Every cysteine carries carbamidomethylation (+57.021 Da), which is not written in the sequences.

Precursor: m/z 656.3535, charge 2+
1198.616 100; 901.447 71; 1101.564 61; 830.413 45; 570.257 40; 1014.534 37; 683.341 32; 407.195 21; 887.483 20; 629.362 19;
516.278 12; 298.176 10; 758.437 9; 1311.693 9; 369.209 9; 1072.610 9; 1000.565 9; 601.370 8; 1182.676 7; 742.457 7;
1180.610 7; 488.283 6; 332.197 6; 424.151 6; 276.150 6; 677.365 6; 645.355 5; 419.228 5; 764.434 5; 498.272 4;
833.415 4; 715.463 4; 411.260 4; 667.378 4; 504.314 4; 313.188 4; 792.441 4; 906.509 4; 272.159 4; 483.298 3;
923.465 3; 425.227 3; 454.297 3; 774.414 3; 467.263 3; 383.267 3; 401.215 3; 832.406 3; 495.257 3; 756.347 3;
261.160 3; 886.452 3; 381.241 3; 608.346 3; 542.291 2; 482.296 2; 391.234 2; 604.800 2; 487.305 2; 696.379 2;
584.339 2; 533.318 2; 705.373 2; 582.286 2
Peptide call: LPSLAFLYMEK (very strong, 99%)
Mods: none; Chemical formula: C63H98N12O16S; Calculated monoisotopic mass: 1310.6944 Da; Protein match: Prolargin (Prelp, Q9JK53); Residues: 145-155
Peak assignments: 1198.616 = y10; 901.447 = y7; 1101.564 = y9; 830.413 = y6; 570.257 = y4; 1014.534 = y8; 683.341 = y5; 407.195 = y3; 629.362 = b6; 516.278 = int. PSLAF; 298.176 = b3; 1311.693 = prec; 601.370 = a6; 1180.610 = y10-H2O; 332.197 = int. LAF; 424.151 = int. YME; 419.228 = int. SLAF; 411.260 = b4; 272.159 = int. SLA; 383.267 = a4; 495.257 = int. AFLY; 261.160 = int. FL; 482.296 = b5

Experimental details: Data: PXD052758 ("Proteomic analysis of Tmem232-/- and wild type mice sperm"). The sample was taken from Mus musculus. The study asks how loss of the transmembrane protein TMEM232 causes immotile, malformed sperm and male infertility in mice. Sperm from caudal epididymides of three Tmem232 knockout and three wild-type adult mice were compared by TMT-labelled quantitative proteomics. Sample conditions: material: sperm from caudal epididymis; time: 8 weeks old; multiplexed genotypes: Tmem232 knockout and wild type. Protease: trypsin. Run on timsTOF Pro. Charge deconvolution was applied to those fragments whose charge was readable.